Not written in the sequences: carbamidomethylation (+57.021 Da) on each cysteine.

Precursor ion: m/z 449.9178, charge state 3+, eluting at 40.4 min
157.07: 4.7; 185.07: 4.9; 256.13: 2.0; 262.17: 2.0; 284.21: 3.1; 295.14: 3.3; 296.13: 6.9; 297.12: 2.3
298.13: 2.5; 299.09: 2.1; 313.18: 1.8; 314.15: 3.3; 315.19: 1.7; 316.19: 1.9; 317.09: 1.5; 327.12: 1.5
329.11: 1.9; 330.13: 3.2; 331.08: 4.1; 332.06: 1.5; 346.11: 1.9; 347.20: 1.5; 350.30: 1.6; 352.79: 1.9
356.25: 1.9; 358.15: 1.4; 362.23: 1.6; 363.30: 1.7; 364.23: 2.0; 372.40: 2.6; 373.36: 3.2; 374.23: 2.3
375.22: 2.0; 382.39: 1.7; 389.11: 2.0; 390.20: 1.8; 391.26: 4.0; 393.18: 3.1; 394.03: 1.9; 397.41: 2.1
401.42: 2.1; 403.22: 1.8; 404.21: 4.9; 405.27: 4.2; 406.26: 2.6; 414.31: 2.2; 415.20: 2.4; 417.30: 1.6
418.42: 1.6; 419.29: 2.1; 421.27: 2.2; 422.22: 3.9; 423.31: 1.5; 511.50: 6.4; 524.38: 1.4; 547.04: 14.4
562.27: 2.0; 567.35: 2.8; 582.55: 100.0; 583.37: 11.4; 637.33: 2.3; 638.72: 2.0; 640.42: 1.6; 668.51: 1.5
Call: ALAALDAVEYRR [near certain]
Chemical formula: C59H98N18O18 | Explained intensity: 46% | Measured neutral mass: 1346.732 Da | Order not fixed by the main ion series: A1-L2, A4-D6, A7-Y10
Peak labels:
157.07: 4.7 = n/a; 185.07: 4.9 = b2; 256.13: 2.0 = b3; 262.17: 2.0 = n/a; 284.21: 3.1 = n/a; 295.14: 3.3 = n/a; 296.13: 6.9 = n/a; 297.12: 2.3 = n/a
298.13: 2.5 = n/a; 299.09: 2.1 = n/a; 313.18: 1.8 = n/a; 314.15: 3.3 = n/a; 315.19: 1.7 = n/a; 316.19: 1.9 = n/a; 317.09: 1.5 = n/a; 327.12: 1.5 = n/a
329.11: 1.9 = n/a; 330.13: 3.2 = n/a; 331.08: 4.1 = y2; 332.06: 1.5 = n/a; 346.11: 1.9 = n/a; 347.20: 1.5 = n/a; 350.30: 1.6 = n/a; 352.79: 1.9 = n/a
356.25: 1.9 = n/a; 358.15: 1.4 = n/a; 362.23: 1.6 = n/a; 363.30: 1.7 = n/a; 364.23: 2.0 = n/a; 372.40: 2.6 = n/a; 373.36: 3.2 = n/a; 374.23: 2.3 = n/a
375.22: 2.0 = n/a; 382.39: 1.7 = n/a; 389.11: 2.0 = n/a; 390.20: 1.8 = n/a; 391.26: 4.0 = n/a; 393.18: 3.1 = n/a; 394.03: 1.9 = n/a; 397.41: 2.1 = y6++
401.42: 2.1 = n/a; 403.22: 1.8 = n/a; 404.21: 4.9 = n/a; 405.27: 4.2 = n/a; 406.26: 2.6 = n/a; 414.31: 2.2 = n/a; 415.20: 2.4 = n/a; 417.30: 1.6 = n/a
418.42: 1.6 = n/a; 419.29: 2.1 = n/a; 421.27: 2.2 = n/a; 422.22: 3.9 = n/a; 423.31: 1.5 = n/a; 511.50: 6.4 = n/a; 524.38: 1.4 = n/a; 547.04: 14.4 = y9++
562.27: 2.0 = n/a; 567.35: 2.8 = n/a; 582.55: 100.0 = y10++; 583.37: 11.4 = n/a; 637.33: 2.3 = n/a; 638.72: 2.0 = n/a; 640.42: 1.6 = n/a; 668.51: 1.5 = n/a

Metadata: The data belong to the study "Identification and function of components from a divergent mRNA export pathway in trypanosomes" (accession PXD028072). Species: Trypanosoma cruzi Dm28c. Sample details: strain: Dm28c; genotype: wild type. Protein cleavage by trypsin. The spectra were recorded on LTQ Orbitrap XL ETD. Fragment tolerance: 0.5 m/z.